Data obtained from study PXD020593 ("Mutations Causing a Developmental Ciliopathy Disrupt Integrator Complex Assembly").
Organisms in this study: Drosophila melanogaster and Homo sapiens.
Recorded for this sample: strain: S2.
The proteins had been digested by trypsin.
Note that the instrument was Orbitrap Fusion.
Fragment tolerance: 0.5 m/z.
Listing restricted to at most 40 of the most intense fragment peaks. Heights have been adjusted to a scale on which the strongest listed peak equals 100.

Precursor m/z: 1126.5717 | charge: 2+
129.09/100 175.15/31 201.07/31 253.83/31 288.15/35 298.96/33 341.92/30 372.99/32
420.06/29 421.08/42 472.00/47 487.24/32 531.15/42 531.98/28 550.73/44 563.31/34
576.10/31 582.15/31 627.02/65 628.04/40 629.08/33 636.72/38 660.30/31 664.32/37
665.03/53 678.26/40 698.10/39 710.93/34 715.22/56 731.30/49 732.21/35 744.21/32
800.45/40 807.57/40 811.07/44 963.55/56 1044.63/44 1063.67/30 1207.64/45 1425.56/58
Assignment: ATDENIALAFQDLSVLMAMAK, 90%
Modifications: none | Chemical formula: C98H162N24O32S2 | Theoretical neutral mass: 2251.1228 Da | Precursor error: +2.7 ppm | Share of listed intensity explained: 22% | Bonds covered: 6 of 20 | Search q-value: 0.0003 | Protein match: Vacuolar protein-sorting-associated protein 36 (Vps36, Q9VU87) | Position in protein: 185-205 | Protein's organism: Drosophila melanogaster | Observed mass: 2251.129 Da | Stretches of unproven order: A1-D3, E4-N5, I6-A7, L8-D12, L13-V15, L16-M17, A18-K21
Fragment matches:
ion	m/z
y1-H2O	129.09
b3	288.15
y4	420.06
b5	531.15
y6	664.32
b7	715.22
y9	963.55